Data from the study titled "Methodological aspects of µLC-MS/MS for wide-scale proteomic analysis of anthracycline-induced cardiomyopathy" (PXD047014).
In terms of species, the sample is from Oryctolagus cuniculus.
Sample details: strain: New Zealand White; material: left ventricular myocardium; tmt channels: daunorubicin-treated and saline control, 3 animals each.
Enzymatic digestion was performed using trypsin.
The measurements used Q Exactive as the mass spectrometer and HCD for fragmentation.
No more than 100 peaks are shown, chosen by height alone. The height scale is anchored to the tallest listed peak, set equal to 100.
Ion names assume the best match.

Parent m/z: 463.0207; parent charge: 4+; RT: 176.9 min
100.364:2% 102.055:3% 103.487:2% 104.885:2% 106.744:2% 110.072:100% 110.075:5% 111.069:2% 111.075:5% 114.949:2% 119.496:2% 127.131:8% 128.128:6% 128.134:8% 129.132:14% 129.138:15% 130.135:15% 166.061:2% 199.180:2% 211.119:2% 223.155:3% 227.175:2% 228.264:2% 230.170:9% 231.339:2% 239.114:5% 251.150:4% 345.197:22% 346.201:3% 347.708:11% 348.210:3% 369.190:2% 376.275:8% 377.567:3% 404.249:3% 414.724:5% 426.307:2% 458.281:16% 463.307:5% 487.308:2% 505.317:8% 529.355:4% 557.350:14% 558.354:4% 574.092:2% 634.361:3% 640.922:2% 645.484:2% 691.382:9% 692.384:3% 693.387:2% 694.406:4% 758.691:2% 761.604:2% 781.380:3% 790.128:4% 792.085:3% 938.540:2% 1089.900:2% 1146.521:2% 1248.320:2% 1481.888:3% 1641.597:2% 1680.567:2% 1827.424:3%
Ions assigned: y1 376.275, y2 505.317, y3 634.361, y4 691.382, y5²⁺ 414.724, b1 345.197, b2 458.281, b3 557.350, b4 694.406, b4²⁺ 347.708, b5²⁺ 404.249, y2-H2O 487.308, a3 529.355, II-CO internal 199.180, TH-CO internal 211.119, HI-CO internal 223.155, II internal 227.175, TH internal 239.114, HI internal 251.150, imm(E) 102.055, imm(H) 110.072, whole tag 230.170, reporter 127.131, reporter 128.128, reporter 128.134, reporter 129.132, reporter 129.138, reporter 130.135, imm(H) M+1 111.075, b1 M+1 346.201, b4²⁺ M+1 348.210, b3 M+1 558.354, y4 M+1 692.384, y4 M+2 693.387
Ranking:
#1 [+229.1629]-N[+0.9840]LVHIITHGEEK[+229.1629] (near certain, 99%)
Precursor mass error: +1.4 ppm
Explained intensity: 81%
Species: Oryctolagus cuniculus
Measured neutral mass: 1848.054 Da
Residues whose order the peaks leave open: I6-T7